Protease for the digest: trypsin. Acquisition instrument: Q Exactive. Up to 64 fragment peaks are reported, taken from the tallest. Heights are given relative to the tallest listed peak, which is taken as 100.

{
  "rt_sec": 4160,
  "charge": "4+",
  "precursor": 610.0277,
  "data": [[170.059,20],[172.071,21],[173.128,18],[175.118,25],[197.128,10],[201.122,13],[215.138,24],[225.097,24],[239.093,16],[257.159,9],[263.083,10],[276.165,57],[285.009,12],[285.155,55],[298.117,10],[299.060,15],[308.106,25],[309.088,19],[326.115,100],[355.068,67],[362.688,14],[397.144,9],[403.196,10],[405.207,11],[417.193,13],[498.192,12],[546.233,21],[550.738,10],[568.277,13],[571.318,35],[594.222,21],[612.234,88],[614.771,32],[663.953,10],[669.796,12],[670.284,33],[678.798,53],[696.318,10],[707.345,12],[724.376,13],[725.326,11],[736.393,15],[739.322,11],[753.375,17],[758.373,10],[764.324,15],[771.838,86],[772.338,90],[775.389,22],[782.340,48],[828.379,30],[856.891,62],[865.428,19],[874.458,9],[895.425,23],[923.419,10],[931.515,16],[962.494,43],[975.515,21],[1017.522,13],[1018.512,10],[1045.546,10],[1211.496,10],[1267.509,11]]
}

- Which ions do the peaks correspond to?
  772.338 = y11++ 13C; 612.234 = b6; 771.838 = y11++; 856.891 = y13++; 276.165 = y2; 285.155 = int. NIG; 678.798 = y10++; 782.340 = b8; 670.284 = y10-NH3++; 614.771 = y9++; 828.379 = y12++; 175.118 = y1; 225.097 = b2; 895.425 = b9; 594.222 = b6-H2O; 764.324 = b8-H2O; 362.688 = y5++; 724.376 = y5; 707.345 = y5-NH3; 498.192 = b5; 669.796 = y10-H2O++; 405.207 = y3; 1211.496 = y9-NH3; 550.738 = y8++; 923.419 = y7-NH3; 397.144 = b4

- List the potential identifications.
  SHGDTNIGLWQQC[+57.0215]TDRYETR - 99%

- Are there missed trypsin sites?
  The sequence shows 1: after R16.